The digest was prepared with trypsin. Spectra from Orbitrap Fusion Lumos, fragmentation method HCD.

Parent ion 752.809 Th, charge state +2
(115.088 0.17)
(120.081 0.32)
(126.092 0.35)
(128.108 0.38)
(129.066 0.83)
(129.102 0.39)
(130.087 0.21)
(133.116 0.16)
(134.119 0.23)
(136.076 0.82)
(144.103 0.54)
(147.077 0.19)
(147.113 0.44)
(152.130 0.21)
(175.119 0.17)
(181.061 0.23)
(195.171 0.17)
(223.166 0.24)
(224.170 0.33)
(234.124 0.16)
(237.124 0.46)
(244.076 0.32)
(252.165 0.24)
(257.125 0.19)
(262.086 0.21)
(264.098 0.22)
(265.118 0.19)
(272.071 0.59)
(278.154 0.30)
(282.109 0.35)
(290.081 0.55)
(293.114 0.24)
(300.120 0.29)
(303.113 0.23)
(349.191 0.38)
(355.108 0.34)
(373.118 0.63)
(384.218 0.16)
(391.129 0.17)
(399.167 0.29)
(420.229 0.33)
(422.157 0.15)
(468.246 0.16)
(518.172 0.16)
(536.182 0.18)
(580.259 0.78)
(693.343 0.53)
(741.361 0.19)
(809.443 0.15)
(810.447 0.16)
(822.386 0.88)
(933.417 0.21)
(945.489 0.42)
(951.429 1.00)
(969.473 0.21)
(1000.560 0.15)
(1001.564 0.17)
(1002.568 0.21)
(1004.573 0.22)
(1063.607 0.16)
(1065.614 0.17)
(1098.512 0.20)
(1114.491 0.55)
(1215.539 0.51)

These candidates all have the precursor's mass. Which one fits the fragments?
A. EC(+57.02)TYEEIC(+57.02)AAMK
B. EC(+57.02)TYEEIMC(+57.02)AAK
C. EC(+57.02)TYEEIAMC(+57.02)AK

EC(+57.02)TYEEIC(+57.02)AAMK, option A.

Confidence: high
Fragment matches:
y8 951.429
y7 822.386
Y immonium 136.076
y5 580.259
b3-H2O 373.118
b2-H2O 272.071
b2 290.081
y9 1114.491
y6 693.343
y10 1215.539
int(TY-CO) 237.124
y1 147.113
y1-H2O 129.102
y3 349.191
y4 420.229
y2 278.154
int(YE) 293.114
int(C(+57.02)AA) 303.113
y8-H2O 933.417
y1-NH3 130.087
a2 262.086
int(TY) 265.118
b4-H2O 536.182
b3 391.129
int(YEE) 422.157